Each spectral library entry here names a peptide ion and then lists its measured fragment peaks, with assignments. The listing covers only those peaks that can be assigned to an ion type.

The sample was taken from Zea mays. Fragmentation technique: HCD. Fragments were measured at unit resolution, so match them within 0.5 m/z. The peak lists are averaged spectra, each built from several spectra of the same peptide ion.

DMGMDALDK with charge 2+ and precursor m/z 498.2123
[247.1,17] = b2,
[304.2,28] = b3,
[375.3,31] = y3,
[446.3,21] = y4,
[561.4,21] = y5,
[692.4,12] = y6,
[749.4,100] = y7,
[750.4,24] = y7 isotope
Estimated probability: 99%